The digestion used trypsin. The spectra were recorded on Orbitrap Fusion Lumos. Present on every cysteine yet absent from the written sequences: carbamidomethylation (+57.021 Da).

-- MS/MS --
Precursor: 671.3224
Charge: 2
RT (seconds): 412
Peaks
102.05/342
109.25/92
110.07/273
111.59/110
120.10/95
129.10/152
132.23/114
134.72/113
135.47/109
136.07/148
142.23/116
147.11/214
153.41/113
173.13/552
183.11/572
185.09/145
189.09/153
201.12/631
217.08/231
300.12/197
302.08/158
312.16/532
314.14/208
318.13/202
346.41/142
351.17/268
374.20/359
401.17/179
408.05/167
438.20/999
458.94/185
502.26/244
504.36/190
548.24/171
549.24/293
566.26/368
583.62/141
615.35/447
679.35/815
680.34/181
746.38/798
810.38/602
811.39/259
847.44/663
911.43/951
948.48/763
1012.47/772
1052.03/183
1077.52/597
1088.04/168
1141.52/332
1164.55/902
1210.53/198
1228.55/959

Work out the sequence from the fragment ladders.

Charge 2+ and m/z 671.3224 put the neutral mass of the precursor at 1340.630 Da.

With water plus a proton (19.018) as the starting point, the y ladder from the C-terminus reads:
y1 147.11: +128.09 = K
y3 351.17: +204.06 = a gap that could be G + M(+15.99)
y4 438.20: +87.03 = S
y5 566.26: +128.06 = Q
y6 679.35: +113.09 = L/I
y7 810.38: +131.03 = M
y8 911.43: +101.05 = T
y9 1012.47: +101.04 = T
y10 1141.52: +129.05 = E
y11 1228.55: +87.03 = S
Subtracting the last y ion from MH+: 113.09 = L/I

From these steps alone: LSETTMLQS[204.06]K. Each L may be isoleucine.

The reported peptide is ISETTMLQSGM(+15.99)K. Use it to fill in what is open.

GM(+15.99) accounts for the 204.06 gap (calc. 204.057).
The peptide's calculated mass is 1340.632 Da.

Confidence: very high, 99%
Annotated peaks:
m/z 438.20: y4
m/z 1228.55: y11
m/z 911.43: y8
m/z 1164.55: y11-CH4SO
m/z 679.35: y6
m/z 746.38: y7-CH4SO
m/z 1012.47: y9
m/z 948.48: y9-CH4SO
m/z 847.44: y8-CH4SO
m/z 201.12: b2
m/z 810.38: y7
m/z 1077.52: y10-CH4SO
m/z 183.11: b2-H2O
m/z 173.13: a2
m/z 312.16: b3-H2O
m/z 615.35: y6-CH4SO
m/z 566.26: y5
m/z 374.20: y4-CH4SO
m/z 102.05: immonium E
m/z 1141.52: y10
m/z 549.24: y5-NH3
m/z 351.17: y3
m/z 502.26: y5-CH4SO
m/z 217.08: internal-SE
m/z 147.11: y1
m/z 318.13: internal-SET
m/z 1210.53: y11-H2O
m/z 300.12: internal-SET-H2O
m/z 189.09: internal-SE-CO
m/z 129.10: y1-H2O